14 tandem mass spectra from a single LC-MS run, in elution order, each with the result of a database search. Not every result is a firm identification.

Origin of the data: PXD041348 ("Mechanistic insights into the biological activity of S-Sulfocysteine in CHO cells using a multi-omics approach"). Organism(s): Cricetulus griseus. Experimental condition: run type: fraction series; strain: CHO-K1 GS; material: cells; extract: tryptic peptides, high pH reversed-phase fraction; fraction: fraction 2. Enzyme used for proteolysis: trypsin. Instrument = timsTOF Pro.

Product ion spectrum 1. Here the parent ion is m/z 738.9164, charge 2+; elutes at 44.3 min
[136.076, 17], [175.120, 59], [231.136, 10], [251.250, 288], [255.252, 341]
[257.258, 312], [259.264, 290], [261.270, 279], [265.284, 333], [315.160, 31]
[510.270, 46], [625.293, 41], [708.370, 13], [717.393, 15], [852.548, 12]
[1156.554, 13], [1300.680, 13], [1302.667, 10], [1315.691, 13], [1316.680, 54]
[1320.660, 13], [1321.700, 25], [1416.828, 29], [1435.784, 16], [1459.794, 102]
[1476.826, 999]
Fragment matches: 175.12 (y1 +R), 510.27 (y4 +YTA), 625.29 (y5 +D), 852.55 (b2 +[TMTpro]-K[TMTpro]D), 1476.83 (p), 136.08 (immonium Y)
Candidate peptides: {"[TMTpro]-K[TMTpro]DDYTAR": "90%"}
Modifications: a TMTpro tag on the N-terminus and a TMTpro tag on K1; Measured neutral mass: 1475.818 Da

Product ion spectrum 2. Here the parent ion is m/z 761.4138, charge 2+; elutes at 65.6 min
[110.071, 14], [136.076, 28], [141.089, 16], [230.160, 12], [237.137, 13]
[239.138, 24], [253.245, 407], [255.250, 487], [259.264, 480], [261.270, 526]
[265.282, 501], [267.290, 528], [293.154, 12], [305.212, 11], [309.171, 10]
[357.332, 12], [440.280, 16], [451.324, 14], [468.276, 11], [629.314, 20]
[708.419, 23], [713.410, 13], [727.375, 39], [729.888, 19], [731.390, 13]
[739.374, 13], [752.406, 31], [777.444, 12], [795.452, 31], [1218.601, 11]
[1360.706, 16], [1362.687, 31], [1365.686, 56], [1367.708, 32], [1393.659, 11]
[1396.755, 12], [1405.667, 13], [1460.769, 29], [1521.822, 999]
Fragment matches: 708.42 (y3 +QEK[TMTpro]), 795.45 (y4 +S), 468.28 (b1 +[TMTpro]-Y), 727.38 (b3 +C[Carbamidomethyl]V), 777.44 (y4-H2O), 440.28 (a1), 752.41 (p-H2O²⁺), 1521.82 (p), 136.08 (immonium Y), 305.21 (tag ion)
Candidate peptides: {"[TMTpro]-YC[Carbamidomethyl]VSQEK[TMTpro]": "90%"}
Modifications: a TMTpro tag on the N-terminus, carbamidomethylation on C2 and a TMTpro tag on K7; Measured neutral mass: 1520.813 Da

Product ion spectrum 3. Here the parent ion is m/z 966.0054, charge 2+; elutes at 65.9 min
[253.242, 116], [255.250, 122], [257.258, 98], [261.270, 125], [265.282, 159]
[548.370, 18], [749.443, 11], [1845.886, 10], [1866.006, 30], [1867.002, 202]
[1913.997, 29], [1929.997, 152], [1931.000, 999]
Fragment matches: 548.37 (y2 +PK[TMTpro]), 749.44 (y5 +GGS), 1931.00 (p)
Candidate peptides: {"[TMTpro]-SEANTDLM[Oxidation]GGSPK[TMTpro]": "60%", "something else": "40%"}
Measured neutral mass: 1929.996 Da

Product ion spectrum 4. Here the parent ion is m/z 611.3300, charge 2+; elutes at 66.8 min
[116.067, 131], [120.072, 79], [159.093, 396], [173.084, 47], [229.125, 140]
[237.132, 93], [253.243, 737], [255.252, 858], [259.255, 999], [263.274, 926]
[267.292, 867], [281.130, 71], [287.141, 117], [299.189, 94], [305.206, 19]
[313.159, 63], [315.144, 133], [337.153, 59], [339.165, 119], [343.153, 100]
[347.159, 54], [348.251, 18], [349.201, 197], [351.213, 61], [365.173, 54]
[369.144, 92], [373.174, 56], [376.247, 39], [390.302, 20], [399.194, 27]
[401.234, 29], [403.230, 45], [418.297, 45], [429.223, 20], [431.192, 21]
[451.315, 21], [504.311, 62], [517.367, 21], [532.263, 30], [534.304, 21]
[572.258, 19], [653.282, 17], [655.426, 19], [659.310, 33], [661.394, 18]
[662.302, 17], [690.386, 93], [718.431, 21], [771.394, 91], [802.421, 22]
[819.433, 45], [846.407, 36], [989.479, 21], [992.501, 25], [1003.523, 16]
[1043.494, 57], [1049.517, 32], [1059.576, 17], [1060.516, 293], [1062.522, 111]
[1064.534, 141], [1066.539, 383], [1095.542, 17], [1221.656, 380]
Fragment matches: 403.23 (y3 +VER), 532.26 (y4 +E), 846.41 (y6 +QW), 376.25 (b1 +[TMTpro]-A), 504.31 (b2 +Q), 690.39 (b3 +W), 819.43 (b4 +E), 802.42 (b4-NH3), 348.25 (a1), 1221.66 (p), 159.09 (immonium W)
Candidate peptides: {"[TMTpro]-AQWEVER": "90%"}
Modifications: a TMTpro tag on the N-terminus; Measured neutral mass: 1220.645 Da

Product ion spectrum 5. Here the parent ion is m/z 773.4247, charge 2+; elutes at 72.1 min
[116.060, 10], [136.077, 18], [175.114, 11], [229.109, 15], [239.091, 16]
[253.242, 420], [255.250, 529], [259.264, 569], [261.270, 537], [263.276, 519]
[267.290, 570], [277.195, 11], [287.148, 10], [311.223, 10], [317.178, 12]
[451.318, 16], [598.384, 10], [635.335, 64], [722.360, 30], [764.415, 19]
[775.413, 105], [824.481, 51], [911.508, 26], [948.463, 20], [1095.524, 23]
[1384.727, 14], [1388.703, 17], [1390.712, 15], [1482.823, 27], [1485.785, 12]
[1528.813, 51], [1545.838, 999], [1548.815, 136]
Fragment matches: 451.32 (y1 +K[TMTpro]), 598.38 (y2 +F), 824.48 (y4 +PE), 911.51 (y5 +S), 635.34 (b3 +[TMTpro]-NTD), 722.36 (b4 +S), 948.46 (b6 +PE), 1095.52 (b7 +F), 764.42 (p-H2O²⁺), 1545.84 (p)
Candidate peptides: {"[TMTpro]-NTDSPEFK[TMTpro]": "90%"}
Modifications: a TMTpro tag on the N-terminus and a TMTpro tag on K8; Measured neutral mass: 1544.835 Da

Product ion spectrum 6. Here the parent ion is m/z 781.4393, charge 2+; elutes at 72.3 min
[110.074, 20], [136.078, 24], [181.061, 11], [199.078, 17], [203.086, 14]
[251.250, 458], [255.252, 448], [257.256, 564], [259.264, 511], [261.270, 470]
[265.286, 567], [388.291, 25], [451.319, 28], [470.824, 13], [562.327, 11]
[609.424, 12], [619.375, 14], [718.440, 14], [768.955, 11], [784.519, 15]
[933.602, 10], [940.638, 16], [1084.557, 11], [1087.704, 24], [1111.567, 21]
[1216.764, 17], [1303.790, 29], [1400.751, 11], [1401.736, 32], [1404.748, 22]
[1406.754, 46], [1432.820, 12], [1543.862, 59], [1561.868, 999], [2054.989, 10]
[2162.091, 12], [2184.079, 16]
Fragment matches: 451.32 (y1 +K[TMTpro]), 940.64 (y3 +GK[TMTpro]), 1087.70 (y4 +F), 1216.76 (y5 +E), 1303.79 (y6 +S), 1432.82 (y7 +E), 1111.57 (b7), 1561.87 (p)
Candidate peptides: {"[Acetyl]-SESEFGK[TMTpro]K[TMTpro]": "90%"}
Modifications: acetylation on the N-terminus, a TMTpro tag on K7 and a TMTpro tag on K8; Measured neutral mass: 1560.864 Da

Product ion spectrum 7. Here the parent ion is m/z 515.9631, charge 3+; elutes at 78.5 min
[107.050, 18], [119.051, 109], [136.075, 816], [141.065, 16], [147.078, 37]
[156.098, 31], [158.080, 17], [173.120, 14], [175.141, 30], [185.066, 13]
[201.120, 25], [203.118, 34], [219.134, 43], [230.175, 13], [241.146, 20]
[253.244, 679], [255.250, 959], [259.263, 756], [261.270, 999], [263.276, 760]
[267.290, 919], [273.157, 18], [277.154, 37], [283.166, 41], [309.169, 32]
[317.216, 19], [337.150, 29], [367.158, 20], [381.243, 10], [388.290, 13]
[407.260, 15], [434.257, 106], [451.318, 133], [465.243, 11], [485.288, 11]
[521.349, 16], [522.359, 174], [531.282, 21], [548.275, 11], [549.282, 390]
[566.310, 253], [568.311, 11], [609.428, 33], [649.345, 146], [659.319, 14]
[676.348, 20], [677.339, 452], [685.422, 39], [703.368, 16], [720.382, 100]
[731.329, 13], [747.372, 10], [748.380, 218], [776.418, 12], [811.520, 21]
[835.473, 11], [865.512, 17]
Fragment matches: 451.32 (y1 +K[TMTpro]), 522.36 (y2 +A), 685.42 (y3 +Y), 434.26 (b1 +[TMTpro]-E), 549.28 (b2 +D), 677.34 (b3 +Q), 748.38 (b4 +A), 531.28 (b2-H2O), 659.32 (b3-H2O), 649.35 (a3), 720.38 (a4), 136.08 (immonium Y)
Candidate peptides: {"[TMTpro]-EDQALYAK[TMTpro]": "99%"}
Modifications: a TMTpro tag on the N-terminus and a TMTpro tag on K8; Measured neutral mass: 1544.867 Da

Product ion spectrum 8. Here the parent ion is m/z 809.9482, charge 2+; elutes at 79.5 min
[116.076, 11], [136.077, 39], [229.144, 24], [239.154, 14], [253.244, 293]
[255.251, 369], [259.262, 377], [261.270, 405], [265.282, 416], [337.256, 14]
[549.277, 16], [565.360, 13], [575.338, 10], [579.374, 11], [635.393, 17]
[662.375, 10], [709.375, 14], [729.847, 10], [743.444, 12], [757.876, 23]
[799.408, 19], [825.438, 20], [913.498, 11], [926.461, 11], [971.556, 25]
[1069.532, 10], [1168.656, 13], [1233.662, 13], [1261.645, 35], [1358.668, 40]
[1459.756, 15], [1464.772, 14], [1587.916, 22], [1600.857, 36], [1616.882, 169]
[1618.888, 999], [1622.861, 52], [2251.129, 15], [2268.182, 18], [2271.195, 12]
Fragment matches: 565.36 (y2 +NK[TMTpro]), 549.28 (b2 +[TMTpro]-DE), 662.38 (b3 +I), 825.44 (b4 +Y), 1618.89 (p), 136.08 (immonium Y)
Candidate peptides: {"[TMTpro]-DEIYSAANK[TMTpro]": "90%"}
Modifications: a TMTpro tag on the N-terminus and a TMTpro tag on K9; Measured neutral mass: 1617.882 Da

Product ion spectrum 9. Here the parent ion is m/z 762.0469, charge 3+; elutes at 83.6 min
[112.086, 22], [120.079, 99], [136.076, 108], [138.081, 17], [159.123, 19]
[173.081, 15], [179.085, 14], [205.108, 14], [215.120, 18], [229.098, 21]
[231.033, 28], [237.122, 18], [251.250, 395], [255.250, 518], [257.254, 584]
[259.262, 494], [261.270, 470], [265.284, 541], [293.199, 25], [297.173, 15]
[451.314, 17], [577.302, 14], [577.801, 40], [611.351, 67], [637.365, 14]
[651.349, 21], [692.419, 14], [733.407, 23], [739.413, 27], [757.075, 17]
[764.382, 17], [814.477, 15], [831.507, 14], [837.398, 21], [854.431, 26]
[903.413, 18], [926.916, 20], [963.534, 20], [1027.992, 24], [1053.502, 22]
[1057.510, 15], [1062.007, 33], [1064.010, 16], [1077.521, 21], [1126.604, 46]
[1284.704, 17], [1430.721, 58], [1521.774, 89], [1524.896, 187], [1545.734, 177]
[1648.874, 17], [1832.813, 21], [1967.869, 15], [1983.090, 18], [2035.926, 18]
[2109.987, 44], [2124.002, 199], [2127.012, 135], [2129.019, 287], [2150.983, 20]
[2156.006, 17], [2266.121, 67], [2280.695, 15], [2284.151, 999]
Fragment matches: 451.31 (y1 +K[TMTpro]), 611.35 (y2 +C[Carbamidomethyl]), 739.41 (y3 +Q), 854.43 (y4 +D), 831.51 (b4), 577.80 (b6²⁺ +C[Carbamidomethyl]Y), 1430.72 (b8 +FE), 1545.73 (b9 +D), 837.40 (b10²⁺ +Q), 903.41 (y11-H2O²⁺), 814.48 (b4-NH3), 112.09 (immonium R-NH3), 120.08 (immonium F), 136.08 (immonium Y)
Candidate peptides: {"[TMTpro]-RIEQC[Carbamidomethyl]YFEDQC[Carbamidomethyl]K[TMTpro]": "90%"}
Modifications: a TMTpro tag on the N-terminus, carbamidomethylation on C5, carbamidomethylation on C11 and a TMTpro tag on K12; Measured neutral mass: 2283.119 Da

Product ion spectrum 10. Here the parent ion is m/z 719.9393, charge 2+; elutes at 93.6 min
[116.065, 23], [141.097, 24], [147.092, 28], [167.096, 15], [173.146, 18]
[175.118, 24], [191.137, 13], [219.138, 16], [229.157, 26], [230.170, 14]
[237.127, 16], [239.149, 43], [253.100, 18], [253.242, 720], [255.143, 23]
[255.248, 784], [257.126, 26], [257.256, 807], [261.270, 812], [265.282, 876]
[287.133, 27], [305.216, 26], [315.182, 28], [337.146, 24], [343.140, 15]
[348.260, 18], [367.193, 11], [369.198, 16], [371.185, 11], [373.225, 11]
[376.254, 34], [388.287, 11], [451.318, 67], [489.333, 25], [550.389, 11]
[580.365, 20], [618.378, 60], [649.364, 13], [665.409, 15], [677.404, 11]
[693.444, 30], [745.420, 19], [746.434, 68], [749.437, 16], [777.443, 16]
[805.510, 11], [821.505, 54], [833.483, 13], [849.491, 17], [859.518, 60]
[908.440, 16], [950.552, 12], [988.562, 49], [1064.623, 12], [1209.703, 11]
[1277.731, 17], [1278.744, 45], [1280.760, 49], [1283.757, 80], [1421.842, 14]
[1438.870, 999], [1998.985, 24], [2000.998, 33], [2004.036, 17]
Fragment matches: 451.32 (y1 +K[TMTpro]), 580.37 (y2 +E), 693.44 (y3 +L), 821.51 (y4 +Q), 950.55 (y5 +E), 376.25 (b1 +[TMTpro]-A), 489.33 (b2 +L), 618.38 (b3 +E), 746.43 (b4 +Q), 859.52 (b5 +L), 988.56 (b6 +E), 348.26 (a1), 1438.87 (p), 305.22 (tag ion)
Candidate peptides: {"[TMTpro]-ALEQLEK[TMTpro]": "90%"}
Modifications: a TMTpro tag on the N-terminus and a TMTpro tag on K7; Measured neutral mass: 1437.864 Da

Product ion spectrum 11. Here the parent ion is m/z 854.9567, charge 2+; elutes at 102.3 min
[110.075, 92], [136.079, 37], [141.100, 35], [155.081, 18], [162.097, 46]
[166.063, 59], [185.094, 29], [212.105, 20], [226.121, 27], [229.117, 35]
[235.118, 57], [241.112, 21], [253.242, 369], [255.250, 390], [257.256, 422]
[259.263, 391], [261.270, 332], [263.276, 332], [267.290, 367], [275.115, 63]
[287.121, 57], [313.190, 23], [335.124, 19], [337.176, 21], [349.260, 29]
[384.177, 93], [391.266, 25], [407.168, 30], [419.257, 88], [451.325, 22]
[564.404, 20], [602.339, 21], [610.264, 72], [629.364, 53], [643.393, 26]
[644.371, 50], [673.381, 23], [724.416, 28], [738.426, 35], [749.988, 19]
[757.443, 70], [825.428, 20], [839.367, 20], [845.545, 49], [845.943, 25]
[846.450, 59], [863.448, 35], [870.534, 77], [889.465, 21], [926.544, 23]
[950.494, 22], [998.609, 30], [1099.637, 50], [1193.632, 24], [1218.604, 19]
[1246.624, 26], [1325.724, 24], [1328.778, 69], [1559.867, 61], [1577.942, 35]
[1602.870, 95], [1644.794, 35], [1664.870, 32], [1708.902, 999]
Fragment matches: 287.12 (y2 +HM), 384.18 (y3 +P), 610.26 (y5 +PE), 839.37 (y8 +GAT), 419.26 (b1 +[TMTpro]-N), 644.37 (b3 +PQ), 757.44 (b4 +I), 870.53 (b5 +L), 998.61 (b7 +GA), 1099.64 (b8 +T), 1325.72 (b10 +PE), 1559.87 (b12 +PH), 391.27 (a1), 845.94 (p-H2O²⁺), 846.45 (p-NH3²⁺), 1708.90 (p)
Candidate peptides: {"[TMTpro]-NPQILGATPEPHM": "90%"}
Modifications: a TMTpro tag on the N-terminus; Measured neutral mass: 1707.899 Da

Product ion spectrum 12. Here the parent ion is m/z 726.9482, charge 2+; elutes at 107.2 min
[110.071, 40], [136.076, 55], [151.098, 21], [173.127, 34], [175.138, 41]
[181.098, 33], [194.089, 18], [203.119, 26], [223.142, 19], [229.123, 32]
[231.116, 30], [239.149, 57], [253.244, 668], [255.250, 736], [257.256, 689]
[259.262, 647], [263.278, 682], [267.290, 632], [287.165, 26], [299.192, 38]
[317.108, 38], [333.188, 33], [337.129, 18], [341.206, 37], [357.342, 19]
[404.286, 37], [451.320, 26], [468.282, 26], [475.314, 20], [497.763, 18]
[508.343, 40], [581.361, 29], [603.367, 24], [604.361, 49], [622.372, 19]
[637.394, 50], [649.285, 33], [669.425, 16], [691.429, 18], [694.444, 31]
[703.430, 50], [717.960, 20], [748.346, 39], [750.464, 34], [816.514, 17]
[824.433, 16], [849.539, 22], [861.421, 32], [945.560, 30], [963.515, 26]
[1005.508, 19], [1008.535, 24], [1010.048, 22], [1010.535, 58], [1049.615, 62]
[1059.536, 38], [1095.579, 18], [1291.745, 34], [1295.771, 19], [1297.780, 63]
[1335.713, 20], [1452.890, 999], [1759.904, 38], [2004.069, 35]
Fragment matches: 451.32 (y1 +K[TMTpro]), 508.34 (y2 +G), 637.39 (y3 +E), 750.46 (y4 +L), 849.54 (y5 +V), 1049.62 (y7 +AE), 404.29 (b1 +[TMTpro]-V), 475.31 (b2 +A), 604.36 (b3 +E), 703.43 (b4 +V), 816.51 (b5 +L), 945.56 (b6 +E), 1452.89 (p)
Candidate peptides: {"[TMTpro]-VAEVLEGK[TMTpro]": "90%"}
Modifications: a TMTpro tag on the N-terminus and a TMTpro tag on K8; Measured neutral mass: 1451.882 Da

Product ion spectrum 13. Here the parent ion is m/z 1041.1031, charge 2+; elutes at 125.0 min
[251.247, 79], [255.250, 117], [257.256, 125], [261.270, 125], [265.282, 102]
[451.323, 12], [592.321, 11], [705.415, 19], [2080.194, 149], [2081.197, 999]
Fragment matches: 451.32 (y1 +K[TMTpro]), 592.32 (b3 +[TMTpro]-DAT), 705.42 (b4 +L), 2081.20 (p)
Candidate peptides: {"[TMTpro]-DATLPLETEGSLVK[TMTpro]": "60%", "something else": "40%"}
Measured neutral mass: 2080.192 Da

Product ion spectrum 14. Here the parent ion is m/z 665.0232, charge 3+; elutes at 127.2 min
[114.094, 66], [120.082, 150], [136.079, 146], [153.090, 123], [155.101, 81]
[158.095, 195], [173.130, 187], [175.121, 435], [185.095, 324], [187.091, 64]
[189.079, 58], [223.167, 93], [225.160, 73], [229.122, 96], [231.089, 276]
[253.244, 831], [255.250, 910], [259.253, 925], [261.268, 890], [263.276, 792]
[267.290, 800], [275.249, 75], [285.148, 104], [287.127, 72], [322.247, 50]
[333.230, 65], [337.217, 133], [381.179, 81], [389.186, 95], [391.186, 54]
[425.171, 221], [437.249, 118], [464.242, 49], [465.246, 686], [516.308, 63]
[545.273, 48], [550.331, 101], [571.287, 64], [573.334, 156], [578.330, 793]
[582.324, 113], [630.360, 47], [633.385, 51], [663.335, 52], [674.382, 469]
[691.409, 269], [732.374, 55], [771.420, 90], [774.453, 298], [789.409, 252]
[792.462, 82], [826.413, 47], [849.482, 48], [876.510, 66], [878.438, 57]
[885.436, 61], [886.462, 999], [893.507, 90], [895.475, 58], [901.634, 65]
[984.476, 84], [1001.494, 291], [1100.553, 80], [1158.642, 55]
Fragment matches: 175.12 (y1 +R), 516.31 (y4 +IID), 573.33 (y5 +G), 674.38 (y6 +T), 789.41 (y7 +D), 886.46 (y8 +P), 1001.49 (y9 +D), 1100.55 (y10 +V), 465.25 (b1 +[TMTpro]-C[Carbamidomethyl]), 578.33 (b2 +I), 691.41 (b3 +L), 792.46 (b4 +T), 893.51 (b5 +T), 158.10 (y1-NH3), 984.48 (y9-NH3), 774.45 (b4-H2O), 437.25 (a1), 550.33 (a2)
Candidate peptides: {"[TMTpro]-C[Carbamidomethyl]ILTTVDPDTGIIDR": "99%"}
Modifications: a TMTpro tag on the N-terminus and carbamidomethylation on C1; Measured neutral mass: 1992.048 Da